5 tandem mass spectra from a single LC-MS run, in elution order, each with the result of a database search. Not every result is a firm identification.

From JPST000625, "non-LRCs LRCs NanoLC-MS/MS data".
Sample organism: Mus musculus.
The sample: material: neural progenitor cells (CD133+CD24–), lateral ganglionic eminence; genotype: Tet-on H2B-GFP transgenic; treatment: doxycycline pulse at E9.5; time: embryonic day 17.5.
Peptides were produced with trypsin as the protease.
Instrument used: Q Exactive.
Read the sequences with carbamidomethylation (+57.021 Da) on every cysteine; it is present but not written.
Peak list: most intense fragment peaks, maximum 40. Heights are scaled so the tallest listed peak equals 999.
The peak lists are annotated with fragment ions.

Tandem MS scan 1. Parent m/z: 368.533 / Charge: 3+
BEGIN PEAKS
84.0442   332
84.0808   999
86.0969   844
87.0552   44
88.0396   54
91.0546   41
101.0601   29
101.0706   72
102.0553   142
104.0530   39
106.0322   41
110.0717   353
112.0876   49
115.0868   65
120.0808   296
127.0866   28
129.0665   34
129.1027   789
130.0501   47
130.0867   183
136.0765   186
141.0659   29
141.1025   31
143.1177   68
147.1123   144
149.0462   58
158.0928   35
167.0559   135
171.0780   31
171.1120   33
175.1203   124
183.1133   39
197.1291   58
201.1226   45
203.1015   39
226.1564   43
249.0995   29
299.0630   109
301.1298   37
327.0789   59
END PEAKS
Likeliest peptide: none found
Measured neutral mass: 1102.577 Da

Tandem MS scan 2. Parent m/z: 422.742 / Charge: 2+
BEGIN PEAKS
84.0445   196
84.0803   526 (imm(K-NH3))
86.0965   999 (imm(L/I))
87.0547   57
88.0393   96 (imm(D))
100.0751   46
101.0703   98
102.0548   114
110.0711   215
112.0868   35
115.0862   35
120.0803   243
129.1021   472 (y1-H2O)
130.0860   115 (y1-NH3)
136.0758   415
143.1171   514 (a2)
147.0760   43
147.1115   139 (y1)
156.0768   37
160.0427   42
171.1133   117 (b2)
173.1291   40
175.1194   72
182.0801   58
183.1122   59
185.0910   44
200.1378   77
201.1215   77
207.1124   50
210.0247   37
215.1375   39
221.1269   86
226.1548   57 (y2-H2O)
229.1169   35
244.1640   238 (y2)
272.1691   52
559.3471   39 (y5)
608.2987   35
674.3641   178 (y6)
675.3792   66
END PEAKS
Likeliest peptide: AVDITTPK [95%]
Theoretical neutral mass: 843.4702 Da; Bond coverage: 4 of 7; Species: Mus musculus; Measured neutral mass: 843.469 Da; Residues the ladder does not order: A1-V2, I4-T6

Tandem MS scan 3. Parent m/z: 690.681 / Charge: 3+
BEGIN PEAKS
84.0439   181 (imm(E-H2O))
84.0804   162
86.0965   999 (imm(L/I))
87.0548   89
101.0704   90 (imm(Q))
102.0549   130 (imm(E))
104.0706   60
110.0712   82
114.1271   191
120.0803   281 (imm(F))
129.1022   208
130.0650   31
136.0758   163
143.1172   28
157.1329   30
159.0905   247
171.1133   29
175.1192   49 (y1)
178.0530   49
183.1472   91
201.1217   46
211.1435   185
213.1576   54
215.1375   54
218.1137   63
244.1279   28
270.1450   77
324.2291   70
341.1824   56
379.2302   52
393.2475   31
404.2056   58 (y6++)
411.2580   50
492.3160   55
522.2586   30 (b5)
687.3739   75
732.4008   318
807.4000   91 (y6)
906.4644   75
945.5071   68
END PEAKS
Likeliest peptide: TTFTAEQLEELERAFER [60%]; else something else [40%]
Measured neutral mass: 2069.021 Da

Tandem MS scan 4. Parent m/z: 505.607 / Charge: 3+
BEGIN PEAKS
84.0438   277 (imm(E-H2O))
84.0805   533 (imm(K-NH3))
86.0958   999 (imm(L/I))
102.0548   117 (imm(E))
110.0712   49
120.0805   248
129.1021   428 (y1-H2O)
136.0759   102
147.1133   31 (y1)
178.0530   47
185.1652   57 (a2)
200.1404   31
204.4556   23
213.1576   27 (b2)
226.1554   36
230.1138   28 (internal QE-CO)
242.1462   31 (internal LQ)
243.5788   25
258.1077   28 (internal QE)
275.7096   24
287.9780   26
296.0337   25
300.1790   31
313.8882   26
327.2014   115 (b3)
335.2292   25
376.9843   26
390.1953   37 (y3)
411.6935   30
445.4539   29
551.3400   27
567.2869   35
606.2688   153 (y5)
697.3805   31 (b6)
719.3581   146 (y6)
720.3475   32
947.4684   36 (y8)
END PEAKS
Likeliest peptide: IVNLQEVLSENEK [99%]
Theoretical neutral mass: 1513.7988 Da; Bond coverage: 8 of 12; Species: Mus musculus; Measured neutral mass: 1513.799 Da; Residues the ladder does not order: I1-V2, L4-Q5, S9-E10, N11-E12

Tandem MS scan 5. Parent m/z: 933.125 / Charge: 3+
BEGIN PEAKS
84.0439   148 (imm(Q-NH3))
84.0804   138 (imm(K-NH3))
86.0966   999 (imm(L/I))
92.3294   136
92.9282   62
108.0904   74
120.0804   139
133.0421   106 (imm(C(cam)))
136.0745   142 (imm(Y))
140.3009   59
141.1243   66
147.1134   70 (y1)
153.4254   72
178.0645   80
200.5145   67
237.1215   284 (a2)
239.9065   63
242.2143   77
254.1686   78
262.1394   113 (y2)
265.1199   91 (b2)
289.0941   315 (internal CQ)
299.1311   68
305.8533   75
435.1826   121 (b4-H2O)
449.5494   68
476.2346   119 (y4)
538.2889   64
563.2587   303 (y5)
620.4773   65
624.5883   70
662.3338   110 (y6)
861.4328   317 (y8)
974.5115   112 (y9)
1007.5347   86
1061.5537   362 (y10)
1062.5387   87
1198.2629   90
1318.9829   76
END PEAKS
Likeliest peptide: TYSTINPTDGSVICQVSLAQVSDVDK [90%]
Theoretical neutral mass: 2796.3488 Da; Bond coverage: 9 of 25; Species: Mus musculus; Measured neutral mass: 2796.353 Da; Residues the ladder does not order: T1-Y2, S3-V16, A19-Q20, D23-V24